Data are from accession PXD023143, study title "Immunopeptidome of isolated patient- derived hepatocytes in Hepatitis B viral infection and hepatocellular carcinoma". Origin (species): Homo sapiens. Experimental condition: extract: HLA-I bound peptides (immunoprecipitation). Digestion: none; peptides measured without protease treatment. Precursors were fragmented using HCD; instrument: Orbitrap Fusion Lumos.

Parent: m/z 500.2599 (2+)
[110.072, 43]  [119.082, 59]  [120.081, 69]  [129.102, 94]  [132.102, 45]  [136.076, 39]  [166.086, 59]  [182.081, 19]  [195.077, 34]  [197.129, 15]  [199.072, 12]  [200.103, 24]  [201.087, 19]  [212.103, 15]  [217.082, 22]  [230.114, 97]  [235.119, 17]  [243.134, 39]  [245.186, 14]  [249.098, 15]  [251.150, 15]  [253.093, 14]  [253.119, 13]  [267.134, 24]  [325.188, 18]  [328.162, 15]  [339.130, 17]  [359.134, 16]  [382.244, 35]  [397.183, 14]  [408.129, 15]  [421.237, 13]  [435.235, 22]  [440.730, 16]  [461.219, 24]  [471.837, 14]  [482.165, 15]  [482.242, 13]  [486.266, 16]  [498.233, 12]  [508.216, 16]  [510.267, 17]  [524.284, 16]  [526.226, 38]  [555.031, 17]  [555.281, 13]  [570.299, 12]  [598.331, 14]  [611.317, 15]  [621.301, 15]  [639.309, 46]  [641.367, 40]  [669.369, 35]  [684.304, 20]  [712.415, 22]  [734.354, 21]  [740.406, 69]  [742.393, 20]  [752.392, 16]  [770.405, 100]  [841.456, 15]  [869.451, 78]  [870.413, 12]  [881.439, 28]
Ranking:
  TQESTAHLL: firm, 99%
Chemical formula: C42H70N12O16
Theoretical neutral mass: 998.5033 Da
Precursor error: +2.0 ppm
Matched intensity: 26%
From protein: Dual E2 ubiquitin-conjugating enzyme/E3 ubiquitin-protein ligase BIRC6 (BIRC6, Q9NR09)
Taxon: Homo sapiens
Ion assignments:
- 132.102: y1 +L
- 245.186: y2 +L
- 382.244: y3 +H
- 641.367: y6 +STA
- 770.405: y7 +E
- 230.114: b2 +TQ
- 752.392: y7-H2O
- 881.439: y8-NH3
- 440.730: y8-H2O 2+
- 212.103: b2-H2O
- 397.183: int(STAH)
- 110.072: Imm-H